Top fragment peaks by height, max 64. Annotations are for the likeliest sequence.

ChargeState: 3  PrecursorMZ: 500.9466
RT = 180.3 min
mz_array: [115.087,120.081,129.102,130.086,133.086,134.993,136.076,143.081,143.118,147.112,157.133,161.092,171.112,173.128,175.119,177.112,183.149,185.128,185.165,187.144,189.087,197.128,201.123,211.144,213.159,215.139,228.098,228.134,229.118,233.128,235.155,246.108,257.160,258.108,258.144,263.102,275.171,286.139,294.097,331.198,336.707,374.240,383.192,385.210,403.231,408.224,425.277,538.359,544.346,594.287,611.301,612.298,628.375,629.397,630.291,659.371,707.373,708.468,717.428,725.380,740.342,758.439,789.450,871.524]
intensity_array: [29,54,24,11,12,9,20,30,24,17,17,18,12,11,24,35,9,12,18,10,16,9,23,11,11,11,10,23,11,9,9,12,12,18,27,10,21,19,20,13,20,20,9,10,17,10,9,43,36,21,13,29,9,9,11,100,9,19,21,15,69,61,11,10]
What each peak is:
115.087 a2
129.102 y1-H2O
130.086 y1-NH3
143.081 b2
147.112 y1
257.160 y2-H2O
258.108 b3
258.144 y2-NH3
275.171 y2
286.139 int. DLG
374.240 y3
385.210 int. LVN(deam)G
544.346 y5
612.298 b7-H2O
659.371 y6
725.380 b8-H2O
758.439 y7
871.524 y8
Peptide: AADLGTTLVN(deam)GLVQK (high)
Calculated mass: 1499.8195 Da
Mass error: -1.0 ppm
Bonds covered: 9 of 14
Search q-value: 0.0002
Precursor neutral mass: 1499.818 Da
Order not shown by the fragments: L4-T7, G11-L12

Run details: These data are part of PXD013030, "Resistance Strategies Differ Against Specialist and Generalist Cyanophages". The sample: organism: Synechococcus; treatment: uninfected. Enzymatic digestion was performed using trypsin. For these measurements the instrument was Q Exactive and fragmentation was done by HCD.